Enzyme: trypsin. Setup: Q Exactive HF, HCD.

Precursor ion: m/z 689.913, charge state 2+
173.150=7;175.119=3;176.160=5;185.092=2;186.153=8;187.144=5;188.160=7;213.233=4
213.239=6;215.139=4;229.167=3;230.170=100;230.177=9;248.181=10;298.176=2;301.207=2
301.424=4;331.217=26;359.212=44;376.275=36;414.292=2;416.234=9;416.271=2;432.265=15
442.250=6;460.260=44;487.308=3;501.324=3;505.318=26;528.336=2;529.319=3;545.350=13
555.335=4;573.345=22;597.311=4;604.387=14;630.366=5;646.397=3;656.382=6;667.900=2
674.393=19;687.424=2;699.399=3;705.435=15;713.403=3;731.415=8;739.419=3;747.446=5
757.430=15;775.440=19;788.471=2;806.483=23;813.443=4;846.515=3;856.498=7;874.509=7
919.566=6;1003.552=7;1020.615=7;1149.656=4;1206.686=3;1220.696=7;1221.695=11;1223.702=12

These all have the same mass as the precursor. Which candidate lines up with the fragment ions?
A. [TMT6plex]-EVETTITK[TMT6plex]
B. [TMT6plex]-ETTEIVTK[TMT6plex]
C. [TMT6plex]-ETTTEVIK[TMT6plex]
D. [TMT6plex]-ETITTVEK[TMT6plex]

Candidate D: [TMT6plex]-ETITTVEK[TMT6plex]. In terms of matched b and y ions, the counts are 4 for A, 6 for B, 6 for C and 14 for D.

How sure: very strong, 99%
Annotated peaks:
  230.170 cleaved tag
  460.260 b2+
  359.212 b1+
  376.275 y1+
  505.318 y2+
  331.217 a1+
  806.483 y5+
  573.345 b3+
  775.440 b5+
  674.393 b4+
  705.435 y4+
  432.265 a2+
  757.430 b5-H2O+
  604.387 y3+
  545.350 a3+
  1003.552 b7+
  856.498 b6-H2O+
  874.509 b6+
  1020.615 y7+
  442.250 b2-H2O+
  656.382 b4-H2O+
  919.566 y6+
  747.446 a5+
  187.144 int. TI-CO
  215.139 int. TI
  555.335 b3-H2O+
  846.515 a6+
  646.397 a4+
  487.308 y2-H2O+
  788.471 y5-H2O+
  687.424 y4-H2O+